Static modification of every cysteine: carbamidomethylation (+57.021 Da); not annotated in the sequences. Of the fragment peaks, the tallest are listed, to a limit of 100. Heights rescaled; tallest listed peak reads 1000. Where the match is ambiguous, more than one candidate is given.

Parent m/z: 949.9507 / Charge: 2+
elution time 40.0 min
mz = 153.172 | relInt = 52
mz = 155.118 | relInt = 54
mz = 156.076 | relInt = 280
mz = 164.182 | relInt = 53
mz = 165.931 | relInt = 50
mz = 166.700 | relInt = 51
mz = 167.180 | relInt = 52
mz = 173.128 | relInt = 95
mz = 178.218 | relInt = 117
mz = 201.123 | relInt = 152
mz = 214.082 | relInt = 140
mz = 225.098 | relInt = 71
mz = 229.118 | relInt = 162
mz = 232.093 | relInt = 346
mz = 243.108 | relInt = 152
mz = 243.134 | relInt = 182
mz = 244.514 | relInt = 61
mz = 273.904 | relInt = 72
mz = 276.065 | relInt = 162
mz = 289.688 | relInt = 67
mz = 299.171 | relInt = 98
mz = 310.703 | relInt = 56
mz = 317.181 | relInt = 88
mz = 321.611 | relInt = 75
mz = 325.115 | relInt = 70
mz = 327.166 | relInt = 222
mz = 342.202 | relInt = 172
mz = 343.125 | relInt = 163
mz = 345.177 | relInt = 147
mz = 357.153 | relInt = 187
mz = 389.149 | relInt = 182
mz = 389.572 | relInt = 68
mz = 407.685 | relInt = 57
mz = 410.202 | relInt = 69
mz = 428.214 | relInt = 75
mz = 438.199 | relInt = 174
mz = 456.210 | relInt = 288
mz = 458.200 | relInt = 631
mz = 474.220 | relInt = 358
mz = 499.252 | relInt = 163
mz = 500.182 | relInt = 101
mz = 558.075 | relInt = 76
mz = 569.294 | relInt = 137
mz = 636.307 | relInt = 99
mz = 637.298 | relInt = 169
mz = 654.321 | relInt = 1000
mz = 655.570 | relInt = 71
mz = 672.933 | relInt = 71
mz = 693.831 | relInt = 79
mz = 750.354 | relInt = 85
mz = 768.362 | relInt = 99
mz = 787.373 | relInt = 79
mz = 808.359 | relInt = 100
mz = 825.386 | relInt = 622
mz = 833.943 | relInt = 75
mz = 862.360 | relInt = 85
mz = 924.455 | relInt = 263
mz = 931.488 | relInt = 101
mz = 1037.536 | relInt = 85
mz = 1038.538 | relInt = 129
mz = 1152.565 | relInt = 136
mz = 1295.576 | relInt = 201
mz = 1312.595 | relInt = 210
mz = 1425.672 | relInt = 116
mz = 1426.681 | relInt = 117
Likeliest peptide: SGSIEICDLVGNPVTNSH (confidence 99%)
PTMs: only the fixed ones
Molecular formula: C78H127N23O30S
Calculated monoisotopic mass: 1897.8840 Da
Matched intensity: 75%
Source protein: Chitinase ChiA (chiA, A5FB63)
Location: 357-374
Neutral mass: 1897.887 Da
Peptide ends: one end was not made by the enzyme
Residues whose order the peaks leave open: S1-S3, P13-V14
Marked peaks:
| m/z | ion |
|---|---|
| 156.076 | y1 |
| 243.108 | y2 |
| 357.153 | y3 |
| 458.200 | y4 |
| 654.321 | y6 |
| 768.362 | y7 |
| 825.386 | y8 |
| 924.455 | y9 |
| 1037.536 | y10 |
| 1152.565 | y11 |
| 1312.595 | y12 |
| 1425.672 | y13 |
| 232.093 | b3 |
| 345.177 | b4 |
| 474.220 | b5 |
| 862.360 | b8 |
| 225.098 | y2-H2O |
| 636.307 | y6-H2O |
| 637.298 | y6-NH3 |
| 750.354 | y7-H2O |
| 808.359 | y8-NH3 |
| 1295.576 | y12-NH3 |
| 214.082 | b3-H2O |
| 327.166 | b4-H2O |
| 456.210 | b5-H2O |
| 569.294 | b6-H2O |
| 317.181 | a4 |
| 173.128 | internal SI-CO |
| 201.123 | internal SI |
| 229.118 | internal DL |
| 243.134 | internal IE |
| 276.065 | internal CD |
| 389.149 | internal ICD |
| 499.252 | internal PVTNS |
| 1426.681 | y13 13C |

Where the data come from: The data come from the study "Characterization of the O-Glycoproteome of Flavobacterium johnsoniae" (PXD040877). Species: Flavobacterium johnsoniae UW101. Sample details: strain: UW101; extract: SDS-PAGE gel bands, trypsin digest. Proteins were digested with trypsin. Spectrometer: Orbitrap Fusion Lumos.